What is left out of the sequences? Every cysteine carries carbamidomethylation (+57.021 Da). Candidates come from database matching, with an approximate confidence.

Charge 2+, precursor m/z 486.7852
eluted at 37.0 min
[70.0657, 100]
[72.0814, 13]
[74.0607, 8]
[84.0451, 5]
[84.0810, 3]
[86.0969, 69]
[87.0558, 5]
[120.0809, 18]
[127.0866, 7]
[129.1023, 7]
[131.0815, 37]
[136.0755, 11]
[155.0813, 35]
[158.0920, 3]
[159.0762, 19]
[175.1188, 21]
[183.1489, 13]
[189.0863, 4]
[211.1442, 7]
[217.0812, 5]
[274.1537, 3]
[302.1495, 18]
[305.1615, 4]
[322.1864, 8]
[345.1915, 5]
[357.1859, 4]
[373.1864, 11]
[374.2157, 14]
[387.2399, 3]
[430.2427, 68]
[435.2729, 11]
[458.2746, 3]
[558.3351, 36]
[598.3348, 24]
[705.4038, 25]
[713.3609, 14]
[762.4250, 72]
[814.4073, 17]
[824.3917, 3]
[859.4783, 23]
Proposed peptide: IPGFALAQR, probability 99%
Formula: C45H73N13O11 | Calculated monoisotopic mass: 971.5553 Da | Precursor mass error: +0.6 ppm | Share of listed intensity explained: 73% | Bond coverage: 6 of 8 | Observed mass: 971.556 Da
Fragment annotation:
m/z 70.0657: imm P
m/z 84.0451: imm Q-17
m/z 86.0969: imm L/I
m/z 120.0809: imm F
m/z 127.0866: int PG-28
m/z 155.0813: int PG
m/z 158.0920: y1-17
m/z 175.1188: y1
m/z 183.1489: a2
m/z 211.1442: b2
m/z 302.1495: int PGF
m/z 357.1859: y3-17
m/z 373.1864: int PGFA
m/z 374.2157: y3
m/z 430.2427: y8^2
m/z 558.3351: y5
m/z 705.4038: y6
m/z 762.4250: y7
m/z 859.4783: y8

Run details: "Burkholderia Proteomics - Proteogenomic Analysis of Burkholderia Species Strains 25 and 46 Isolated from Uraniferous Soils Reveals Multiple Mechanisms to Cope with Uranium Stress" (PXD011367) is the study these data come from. The sample originates from Burkholderia sp. H5.7(2011). Sample details: strain: SRS-46; genome: SAMN08567954; material: cells; treatment: uranyl nitrate; dose: 1000 µM uranium; time: 1 day; medium: 4 M medium with 0.04% yeast extract. The sample was digested using trypsin. Spectra were acquired on Q Exactive.